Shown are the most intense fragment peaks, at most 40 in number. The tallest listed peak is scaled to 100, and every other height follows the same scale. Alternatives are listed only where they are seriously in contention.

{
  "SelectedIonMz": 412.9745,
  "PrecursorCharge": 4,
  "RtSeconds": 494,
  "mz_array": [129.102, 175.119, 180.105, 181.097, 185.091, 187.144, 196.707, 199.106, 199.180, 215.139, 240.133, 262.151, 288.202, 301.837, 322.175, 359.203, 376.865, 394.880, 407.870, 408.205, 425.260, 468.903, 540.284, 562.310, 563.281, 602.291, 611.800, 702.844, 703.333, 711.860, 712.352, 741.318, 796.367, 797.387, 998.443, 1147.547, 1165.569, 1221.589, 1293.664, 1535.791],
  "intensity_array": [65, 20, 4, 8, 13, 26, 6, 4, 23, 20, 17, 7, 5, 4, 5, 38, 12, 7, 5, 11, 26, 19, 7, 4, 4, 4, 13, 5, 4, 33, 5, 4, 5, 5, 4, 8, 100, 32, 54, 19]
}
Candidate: ILEKPRDEQDHIR (secure)
PTMs: none
Formula: C70H117N23O23
Calculated monoisotopic mass: 1647.8693 Da
Mass error: -0.2 ppm
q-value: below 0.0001
Measured neutral mass: 1647.869 Da
Peak assignments: 175.119 y1, 199.180 a2, 288.202 y2, 425.260 y3, 540.284 y4, 702.844 y11-H2O++, 703.333 y11-NH3++, 711.860 y11++, 741.318 internal PRDEQD, 797.387 y6, 1147.547 y9-H2O, 1165.569 y9, 1293.664 y10, 1535.791 y12
Likely also present: DPTLPAKEHGNEPSR [z=4] - 262.151 y2, 359.203 y3, 602.291 y5, 796.367 y7, 1221.589 y11

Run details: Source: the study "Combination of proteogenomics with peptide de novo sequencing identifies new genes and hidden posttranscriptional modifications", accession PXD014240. Material from Sordaria macrospora was analysed. Sample details: strain: R19027 (wild type); genotype: wild type; genome: PRJNA391581; material: mycelium; time: 7 days; medium: BMM liquid medium; method: trypsin digestion, pH 8. enzyme=trypsin.